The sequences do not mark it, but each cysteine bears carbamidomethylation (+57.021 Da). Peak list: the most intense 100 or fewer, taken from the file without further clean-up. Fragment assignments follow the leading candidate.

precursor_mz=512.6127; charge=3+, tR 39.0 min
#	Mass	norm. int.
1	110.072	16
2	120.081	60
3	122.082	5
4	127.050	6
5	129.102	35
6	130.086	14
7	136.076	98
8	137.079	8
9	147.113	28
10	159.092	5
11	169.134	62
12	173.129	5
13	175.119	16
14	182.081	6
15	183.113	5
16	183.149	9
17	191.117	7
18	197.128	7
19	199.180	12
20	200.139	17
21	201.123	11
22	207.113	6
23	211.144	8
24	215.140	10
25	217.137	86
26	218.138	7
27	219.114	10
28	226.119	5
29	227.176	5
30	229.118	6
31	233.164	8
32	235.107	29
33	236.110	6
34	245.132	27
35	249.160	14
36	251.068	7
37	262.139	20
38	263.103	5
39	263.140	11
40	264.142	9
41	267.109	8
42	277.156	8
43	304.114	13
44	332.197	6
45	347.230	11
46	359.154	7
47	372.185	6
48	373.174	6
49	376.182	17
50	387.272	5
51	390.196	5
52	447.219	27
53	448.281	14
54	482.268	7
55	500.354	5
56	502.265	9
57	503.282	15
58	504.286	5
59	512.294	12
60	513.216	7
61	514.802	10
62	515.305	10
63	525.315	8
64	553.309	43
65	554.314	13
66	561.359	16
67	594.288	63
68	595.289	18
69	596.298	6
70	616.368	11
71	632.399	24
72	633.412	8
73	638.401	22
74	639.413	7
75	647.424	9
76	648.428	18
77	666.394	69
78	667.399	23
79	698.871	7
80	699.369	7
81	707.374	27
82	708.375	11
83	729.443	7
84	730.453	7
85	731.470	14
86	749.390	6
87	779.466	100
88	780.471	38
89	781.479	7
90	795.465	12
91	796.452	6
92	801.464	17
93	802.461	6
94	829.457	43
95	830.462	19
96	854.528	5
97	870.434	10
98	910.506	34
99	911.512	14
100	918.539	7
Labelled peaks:
- y1 +K, 147.11
- y2 +D, 262.14
- y3 +N, 376.18
- y4 +A, 447.22
- y5 +F, 594.29
- y6 +I, 707.37
- y7 +Y, 870.43
- b4, 482.27
- b5 +A, 553.31
- b5(2+), 277.16
- b6 +L, 666.39
- b7 +Y, 829.46
- y1-H2O, 129.10
- y1-NH3, 130.09
- y3-NH3, 359.15
- a5, 525.32
- a6, 638.40
- a7, 801.46
- int(IFA), 332.20
- imm. F, 120.08
- imm. Y, 136.08
- imm. Y+i, 137.08
- b5+i, 554.31
- y5+i, 595.29
- b6+i, 667.40
- y6+i, 708.38
- a7+i, 802.46
- b7+i, 830.46
Likeliest peptide: DRPLALYIFANDK (secure, 99%)
Formula: C71H110N18O20 | Precursor error: +1.2 ppm | Explained intensity: 43% | Cleavages seen: 9 of 12 | Measured neutral mass: 1534.816 Da | Order taken from the database: D1-L4
Probable co-eluting peptide: IMFALTSIK, charge 2, m/z 512.30; its peaks: b2 245.13, y3 347.23, y5 561.36, y6 632.40, y7 779.47, y8 910.51

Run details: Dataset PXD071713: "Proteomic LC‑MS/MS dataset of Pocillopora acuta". Sample origin: Pocillopora acuta. Sample conditions: material: whole larvae (pool of 10); time: stage 4 settler. Digest: trypsin. Instrument used: Q Exactive HF. Fragmentation used: HCD.